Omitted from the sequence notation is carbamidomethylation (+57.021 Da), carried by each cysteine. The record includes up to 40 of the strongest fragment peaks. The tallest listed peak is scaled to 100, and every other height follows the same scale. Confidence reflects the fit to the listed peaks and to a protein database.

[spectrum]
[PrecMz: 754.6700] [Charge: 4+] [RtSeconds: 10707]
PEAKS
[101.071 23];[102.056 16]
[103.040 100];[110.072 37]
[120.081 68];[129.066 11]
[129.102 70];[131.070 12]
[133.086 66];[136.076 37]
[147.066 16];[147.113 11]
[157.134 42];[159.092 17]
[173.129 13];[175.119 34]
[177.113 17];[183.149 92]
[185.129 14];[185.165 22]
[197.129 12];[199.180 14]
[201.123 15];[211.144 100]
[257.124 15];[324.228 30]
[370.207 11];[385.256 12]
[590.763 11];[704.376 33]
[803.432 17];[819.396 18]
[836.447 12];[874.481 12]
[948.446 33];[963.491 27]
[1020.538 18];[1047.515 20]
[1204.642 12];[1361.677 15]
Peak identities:
m/z 102.06: E immonium
m/z 110.07: H immonium
m/z 157.13: a2
m/z 175.12: y1
m/z 185.13: b2
m/z 324.23: LPL internal
m/z 385.26: y3
m/z 704.38: y6
m/z 819.40: y7
m/z 948.45: y8
m/z 963.49: y17++
m/z 1047.52: y9
m/z 1361.68: y12
Peptide: ALPLIVGAQ[Deamidated]LIHADKLGEKVEDSTMPIR
Confidence: tentative, 60%
Alternative assignments: ALPLIVGAQLIHADKLGEKVEDSTMPIR picked at isotope +1 (speculative, 30%)
The extra dalton could be deamidation or an isotope peak.
Organism: Homo sapiens

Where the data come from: Derived from Homo sapiens. Primary PBMCs stimulated and dexamethasone-treated; nuclear proteins extracted and fractionated into four fractions; shotgun LC-MS/MS on a Q Exactive. Experimental condition: material: peripheral blood mononuclear cells; treatment: inflammatory stimulation plus dexamethasone; extract: nuclear proteins; method: Q Exactive LC-MS/MS. Enzymatic digestion was performed using trypsin. For these spectra the fragmentation method was HCD.